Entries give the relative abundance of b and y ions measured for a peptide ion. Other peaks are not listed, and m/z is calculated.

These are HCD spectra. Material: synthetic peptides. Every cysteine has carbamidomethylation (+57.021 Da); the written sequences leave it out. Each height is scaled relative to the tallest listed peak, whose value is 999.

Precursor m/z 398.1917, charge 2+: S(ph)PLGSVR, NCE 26
175.119 50 y1
265.058 10 b2
274.187 20 y2
314.692 400 y6++
361.219 40 y3
378.142 50 b3
418.241 999 y4
531.325 320 y5
628.378 80 y6

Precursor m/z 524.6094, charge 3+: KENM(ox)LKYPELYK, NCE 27
147.113 50 y1
258.145 10 b2
310.176 80 y2
325.181 280 y5++
372.188 10 b3
380.705 120 b6++
406.713 50 y6++
423.260 80 y3
462.236 120 b7++
510.763 20 b8++
552.303 70 y4
575.284 20 b9++
631.826 30 b10++
649.356 999 y5
713.358 20 b11++
722.363 10 y11++
760.402 130 b6
812.419 290 y6
923.466 70 b7

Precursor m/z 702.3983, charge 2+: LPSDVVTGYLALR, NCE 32
175.119 110 y1
211.144 130 b2
288.203 30 y2
298.176 60 b3
359.240 40 y3
413.203 190 b4
472.324 70 y4
512.271 130 b5
611.340 50 b6
635.388 80 y5
645.856 470 y12++
692.409 440 y6
712.388 10 b7
793.457 999 y7
892.525 979 y8
991.594 310 y9
1106.620 280 y10
1193.652 679 y11
1290.705 130 y12

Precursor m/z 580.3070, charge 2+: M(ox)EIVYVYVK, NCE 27
147.113 170 y1
246.181 150 y2
277.085 490 b2
390.169 599 b3
409.245 240 y3
489.238 90 b4
508.313 180 y4
652.301 50 b5
671.376 599 y5
751.370 80 b6
770.445 999 y6
883.529 729 y7
914.433 40 b7
1012.571 150 y8

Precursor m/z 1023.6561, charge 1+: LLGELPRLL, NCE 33
227.175 163 b2
245.186 20 y2
284.197 112 b3
401.287 31 y3
413.239 489 b4
498.340 652 y4
526.324 112 b5
611.424 764 y5
623.376 10 b6
740.466 31 y6
779.477 428 b7
797.488 143 y7
892.561 133 b8
910.572 999 y8